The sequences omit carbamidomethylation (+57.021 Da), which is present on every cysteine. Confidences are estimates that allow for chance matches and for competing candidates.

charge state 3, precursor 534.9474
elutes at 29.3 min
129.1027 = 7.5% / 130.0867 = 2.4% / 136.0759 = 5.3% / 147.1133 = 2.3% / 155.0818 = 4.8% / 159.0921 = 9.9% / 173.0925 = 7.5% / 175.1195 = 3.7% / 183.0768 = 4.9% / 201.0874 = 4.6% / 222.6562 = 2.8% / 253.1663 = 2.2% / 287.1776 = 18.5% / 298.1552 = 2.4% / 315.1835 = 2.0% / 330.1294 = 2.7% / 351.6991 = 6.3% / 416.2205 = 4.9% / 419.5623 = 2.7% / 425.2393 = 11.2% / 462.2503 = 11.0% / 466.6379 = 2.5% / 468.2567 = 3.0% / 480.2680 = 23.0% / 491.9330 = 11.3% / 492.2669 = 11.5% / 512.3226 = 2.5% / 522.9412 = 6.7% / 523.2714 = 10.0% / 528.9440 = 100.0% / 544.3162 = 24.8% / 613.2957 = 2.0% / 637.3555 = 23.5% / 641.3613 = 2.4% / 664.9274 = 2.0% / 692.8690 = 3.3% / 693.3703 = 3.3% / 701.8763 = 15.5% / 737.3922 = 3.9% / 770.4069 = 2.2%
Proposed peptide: EAEWKKEEERLR
Est. probability: 0.99
Chemical formula: C69H111N21O23
Error: +2.6 ppm
Explained intensity: 81%
From protein: DDRGK domain-containing protein 1 (DDRGK1, Q96HY6)
Taxon: Homo sapiens
Measured neutral mass: 1601.820 Da
Residues whose order the peaks leave open: R10-L11
Peak assignments:
y_1	175.1195
y_3 2+	222.6562
y_4 2+	287.1776
y_5 2+	351.6991
y_6 2+	416.2205
y_7 2+	480.2680
y_8 2+	544.3162
y_9 2+	637.3555
y_9 3+	425.2393
y_10 2+	701.8763
y_10 3+	468.2567
y_11 2+	737.3922
y_11 3+	491.9330
b_2	201.0874
b_3	330.1294
y_10-H2O 2+	692.8690
y_10-NH3 2+	693.3703
b_2-H2O	183.0768
a_2	173.0925
parent-H2O 3+	528.9440
int WK	315.1835
imm W	159.0921
y_11 3+ 13C	492.2669

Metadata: Taxonomy: Homo sapiens. The enzyme used for digestion was trypsin. The peptide ions were fragmented by HCD.